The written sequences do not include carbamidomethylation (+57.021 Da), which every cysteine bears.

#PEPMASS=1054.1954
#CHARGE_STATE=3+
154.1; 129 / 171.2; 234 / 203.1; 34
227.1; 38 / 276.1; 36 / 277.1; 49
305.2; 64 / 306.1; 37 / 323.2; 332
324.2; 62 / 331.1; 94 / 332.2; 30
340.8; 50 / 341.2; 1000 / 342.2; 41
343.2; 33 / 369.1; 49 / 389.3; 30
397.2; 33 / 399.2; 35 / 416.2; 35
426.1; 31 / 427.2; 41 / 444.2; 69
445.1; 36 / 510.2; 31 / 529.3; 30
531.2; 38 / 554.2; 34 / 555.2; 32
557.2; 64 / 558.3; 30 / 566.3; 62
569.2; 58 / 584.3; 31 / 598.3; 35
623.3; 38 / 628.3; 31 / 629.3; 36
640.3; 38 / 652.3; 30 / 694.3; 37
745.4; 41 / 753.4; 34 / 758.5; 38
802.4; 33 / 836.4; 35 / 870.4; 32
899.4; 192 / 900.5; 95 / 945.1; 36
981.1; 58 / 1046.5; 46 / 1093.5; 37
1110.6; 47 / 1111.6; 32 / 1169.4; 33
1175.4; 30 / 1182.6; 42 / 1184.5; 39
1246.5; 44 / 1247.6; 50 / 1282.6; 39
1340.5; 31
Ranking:
#1 SDQLLGNAETVGEFQILVAEM[Oxidation]PGVDAEALK [90%]
Theoretical neutral mass: 3159.5646 Da
Intensity explained: 24%
Bonds covered: 9 of 29
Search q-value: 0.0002
From protein: Alanine--tRNA ligase (alaS, Q10VG8)
Location: 755-784
Observed mass: 3159.564 Da
What each peak is: y9 (899.4) | y9 isotope (900.5) | b3 or y3 (331.1) | b4 (444.2) | b5 (557.2) | b11-H2O (1110.6) | y10 (1046.5) | y12 (1246.5) | b4-NH3 (427.2) | y7 (745.4) | y5 (531.2) | y6-NH3 (629.3) | a4 (416.2) | b2 (203.1) | y8 (802.4) | y6-H2O (628.3) | b4-H2O (426.1) | a5 (529.3) | b5 isotope (558.3)

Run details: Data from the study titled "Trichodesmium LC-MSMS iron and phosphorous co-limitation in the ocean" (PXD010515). This one is from Trichodesmium erythraeum IMS101. enzyme=trypsin. Spectrometer: Orbitrap Fusion. Fragments were measured at unit resolution, so match them within 0.5 m/z.